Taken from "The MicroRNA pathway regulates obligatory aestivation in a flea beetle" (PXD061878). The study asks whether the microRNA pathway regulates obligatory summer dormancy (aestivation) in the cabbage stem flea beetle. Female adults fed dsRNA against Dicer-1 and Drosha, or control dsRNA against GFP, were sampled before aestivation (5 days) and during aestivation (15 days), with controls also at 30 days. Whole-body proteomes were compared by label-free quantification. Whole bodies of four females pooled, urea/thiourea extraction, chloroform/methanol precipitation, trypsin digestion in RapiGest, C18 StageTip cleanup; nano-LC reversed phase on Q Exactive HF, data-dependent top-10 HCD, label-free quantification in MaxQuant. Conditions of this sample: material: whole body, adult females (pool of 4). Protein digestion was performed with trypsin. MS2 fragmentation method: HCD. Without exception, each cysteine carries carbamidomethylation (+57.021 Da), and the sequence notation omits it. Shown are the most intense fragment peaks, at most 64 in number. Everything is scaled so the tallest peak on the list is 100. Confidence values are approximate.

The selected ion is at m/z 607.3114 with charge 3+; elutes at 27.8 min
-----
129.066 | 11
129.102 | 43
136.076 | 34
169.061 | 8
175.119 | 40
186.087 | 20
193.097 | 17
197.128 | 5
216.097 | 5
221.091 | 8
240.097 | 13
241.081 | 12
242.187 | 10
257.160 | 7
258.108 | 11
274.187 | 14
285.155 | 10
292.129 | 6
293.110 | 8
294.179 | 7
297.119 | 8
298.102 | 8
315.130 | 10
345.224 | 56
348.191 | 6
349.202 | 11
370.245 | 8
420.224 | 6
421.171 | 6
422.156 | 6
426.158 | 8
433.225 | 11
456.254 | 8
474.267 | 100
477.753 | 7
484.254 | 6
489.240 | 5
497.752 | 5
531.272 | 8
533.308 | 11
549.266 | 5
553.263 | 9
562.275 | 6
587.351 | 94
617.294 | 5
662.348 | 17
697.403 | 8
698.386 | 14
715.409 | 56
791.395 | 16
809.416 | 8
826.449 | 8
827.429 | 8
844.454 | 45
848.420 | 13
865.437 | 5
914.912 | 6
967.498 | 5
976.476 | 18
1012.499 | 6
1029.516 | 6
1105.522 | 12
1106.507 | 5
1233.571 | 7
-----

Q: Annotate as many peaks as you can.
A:
129.066 → GA internal
136.076 → imm Y
175.119 → y_1
186.087 → GQ internal
240.097 → QE-18 internal
242.187 → b_2
257.160 → y_2-17
258.108 → QE internal
274.187 → y_2
292.129 → GAY internal
294.179 → y_5(2+)
297.119 → EGQ-18 internal
315.130 → EGQ internal
345.224 → y_3
349.202 → y_6-18(2+)
370.245 → b_4
420.224 → KGAY internal
421.171 → GAYE internal
422.156 → YEE internal
456.254 → y_4-18
474.267 → y_4
477.753 → y_8-18(2+)
533.308 → b_5
553.263 → b_10(2+)
587.351 → y_5
617.294 → b_11(2+)
662.348 → b_6
697.403 → y_6-18
698.386 → y_6-17
715.409 → y_6
791.395 → b_7
826.449 → y_7-18
827.429 → y_7-17
844.454 → y_7
848.420 → b_8
976.476 → b_9
1012.499 → y_9-17
1105.522 → b_10
1233.571 → b_11

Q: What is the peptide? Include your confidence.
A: LKGAYEEGQEQLEAVR 95%

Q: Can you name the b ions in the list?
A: b2, b4, b5, b6, b7, b8, b9, b10 and b11.

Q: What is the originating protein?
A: Myosin heavy chain, muscle (PSYICH_LOCUS1747, A0A9P0CBR1), residues 1481 to 1496.

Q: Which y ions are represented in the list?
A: y1, y2, y3, y4, y5, y6 and y7.